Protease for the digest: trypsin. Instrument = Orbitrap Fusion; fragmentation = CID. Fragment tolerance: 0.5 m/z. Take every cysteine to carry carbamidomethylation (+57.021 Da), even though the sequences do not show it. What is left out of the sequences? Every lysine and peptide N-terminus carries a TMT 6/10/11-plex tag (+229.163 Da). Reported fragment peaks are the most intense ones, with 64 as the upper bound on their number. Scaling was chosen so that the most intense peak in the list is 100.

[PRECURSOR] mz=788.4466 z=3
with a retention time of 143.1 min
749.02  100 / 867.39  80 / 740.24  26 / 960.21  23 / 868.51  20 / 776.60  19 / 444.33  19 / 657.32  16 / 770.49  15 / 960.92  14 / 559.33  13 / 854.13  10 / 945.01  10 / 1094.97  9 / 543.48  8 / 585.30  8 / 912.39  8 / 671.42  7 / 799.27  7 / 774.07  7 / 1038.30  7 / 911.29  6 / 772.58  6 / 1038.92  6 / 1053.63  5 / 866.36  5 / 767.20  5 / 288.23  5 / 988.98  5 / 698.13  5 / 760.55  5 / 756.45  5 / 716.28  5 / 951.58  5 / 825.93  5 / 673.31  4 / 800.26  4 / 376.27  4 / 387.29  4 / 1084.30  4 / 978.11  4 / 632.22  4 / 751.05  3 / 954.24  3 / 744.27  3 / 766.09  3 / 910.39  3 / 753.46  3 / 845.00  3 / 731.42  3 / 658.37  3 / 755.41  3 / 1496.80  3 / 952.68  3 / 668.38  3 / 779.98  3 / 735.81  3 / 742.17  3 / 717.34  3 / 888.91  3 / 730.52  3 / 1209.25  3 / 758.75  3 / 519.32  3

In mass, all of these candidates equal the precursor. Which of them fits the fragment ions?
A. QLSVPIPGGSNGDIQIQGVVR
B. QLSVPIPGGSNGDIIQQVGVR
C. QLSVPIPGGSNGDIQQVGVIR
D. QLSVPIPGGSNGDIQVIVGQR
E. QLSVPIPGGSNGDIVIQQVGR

Option C. Count of matched b and y ions: 9 for A, 9 for B, 13 for C, 9 for D and 9 for E.

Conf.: 98%
Peak identities: [(749.02, "y15^2"), (867.39, "b6"), (740.24, "y15-H2O^2 or y15-NH3^2"), (960.21, "b17^2"), (868.51, "b6 13C"), (444.33, "y4"), (657.32, "b4"), (854.13, "y17^2"), (1094.97, "b20^2"), (543.48, "y5"), (912.39, "y8"), (671.42, "y6"), (799.27, "y7"), (288.23, "y2"), (988.98, "b18^2"), (800.26, "y7 13C"), (387.29, "y3"), (658.37, "b4 13C"), (1496.80, "y15")]